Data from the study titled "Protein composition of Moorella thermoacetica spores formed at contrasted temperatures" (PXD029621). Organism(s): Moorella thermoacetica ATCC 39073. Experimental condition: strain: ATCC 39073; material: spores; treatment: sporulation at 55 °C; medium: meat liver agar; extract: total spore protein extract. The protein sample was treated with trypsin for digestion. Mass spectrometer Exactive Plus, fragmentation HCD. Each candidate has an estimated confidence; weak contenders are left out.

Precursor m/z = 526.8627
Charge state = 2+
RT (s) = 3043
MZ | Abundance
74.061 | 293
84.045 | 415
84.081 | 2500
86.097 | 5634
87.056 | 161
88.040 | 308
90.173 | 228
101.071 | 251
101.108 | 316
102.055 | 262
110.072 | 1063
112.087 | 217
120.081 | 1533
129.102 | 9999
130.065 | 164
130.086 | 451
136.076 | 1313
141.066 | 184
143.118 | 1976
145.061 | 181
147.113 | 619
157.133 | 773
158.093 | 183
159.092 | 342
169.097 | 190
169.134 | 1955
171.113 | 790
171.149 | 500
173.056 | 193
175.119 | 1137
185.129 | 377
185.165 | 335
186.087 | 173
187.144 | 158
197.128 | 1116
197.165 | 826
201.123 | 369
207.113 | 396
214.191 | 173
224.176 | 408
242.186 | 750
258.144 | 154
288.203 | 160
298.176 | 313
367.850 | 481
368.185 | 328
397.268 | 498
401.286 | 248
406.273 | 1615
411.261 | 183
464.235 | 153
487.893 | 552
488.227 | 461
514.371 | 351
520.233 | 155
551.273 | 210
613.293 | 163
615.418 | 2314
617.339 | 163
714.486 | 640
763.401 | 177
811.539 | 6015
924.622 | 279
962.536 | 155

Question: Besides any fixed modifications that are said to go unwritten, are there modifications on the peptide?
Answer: No modifications to list.

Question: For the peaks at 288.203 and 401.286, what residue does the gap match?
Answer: The residue mass of leucine or isoleucine (L/I) is 113.084, which matches the gap of 113.083.

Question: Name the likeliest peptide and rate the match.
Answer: KIPVTILLR
Chance of being right: 99%

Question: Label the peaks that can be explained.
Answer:
mz,ion
175.12,y(1)
288.20,y(2)
401.29,y(3)
514.37,y(4)
615.42,y(5)
714.49,y(6)
811.54,y(7)
406.27,y(7)++
924.62,y(8)
242.19,b(2)
158.09,y(1)-NH3
397.27,y(7)-H2O++
224.18,b(2)-H2O
101.11,a(1)
214.19,a(2)
298.18,int. PVT
411.26,int. IPVT
74.06,immonium T
84.08,immonium K-NH3
86.10,immonium L/I
112.09,immonium R-NH3